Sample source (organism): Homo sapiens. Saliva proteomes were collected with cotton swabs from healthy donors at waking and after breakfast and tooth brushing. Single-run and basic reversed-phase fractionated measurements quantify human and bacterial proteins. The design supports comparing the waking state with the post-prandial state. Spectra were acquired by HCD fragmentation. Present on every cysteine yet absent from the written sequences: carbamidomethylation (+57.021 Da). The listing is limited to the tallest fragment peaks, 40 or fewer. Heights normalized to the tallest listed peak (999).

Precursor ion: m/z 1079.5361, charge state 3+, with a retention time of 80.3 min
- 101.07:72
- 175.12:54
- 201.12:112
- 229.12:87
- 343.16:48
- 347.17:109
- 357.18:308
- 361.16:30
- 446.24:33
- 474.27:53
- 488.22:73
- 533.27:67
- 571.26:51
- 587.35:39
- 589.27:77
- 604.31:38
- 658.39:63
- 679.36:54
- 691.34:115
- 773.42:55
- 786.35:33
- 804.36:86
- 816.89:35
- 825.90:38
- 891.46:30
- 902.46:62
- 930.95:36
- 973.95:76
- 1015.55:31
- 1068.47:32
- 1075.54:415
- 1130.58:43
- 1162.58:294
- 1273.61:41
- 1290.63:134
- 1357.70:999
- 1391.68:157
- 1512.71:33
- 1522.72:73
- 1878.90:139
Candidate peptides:
- GLLLLCFPGARCDIQMTQSPSSLSASVGDR [0.90]
Mods: only the fixed ones; Calculated monoisotopic mass: 3235.5788 Da; Precursor error: +2.4 ppm; Bond coverage: 14 of 29; Precursor neutral mass: 3235.586 Da; Order not fixed by the main ion series: G1-C12, D13-I14, P20-S21, S22-L23, G28-D29
Assignments: 175.12 (y1), 347.17 (y3), 446.24 (y4), 533.27 (y5), 604.31 (y6), 691.34 (y7), 891.46 (y9), 1075.54 (y11), 1162.58 (y12), 1290.63 (y13), 1391.68 (y14), 1522.72 (y15), 825.90 (y16++), 1878.90 (y18), 1273.61 (y13-NH3), 816.89 (y16-H2O++), 930.95 (y18-H2O++), 201.12 (internal SL), 229.12 (internal DI), 357.18 (internal DIQ), 361.16 (internal QMT), 488.22 (internal DIQM), 101.07 (imm(Q))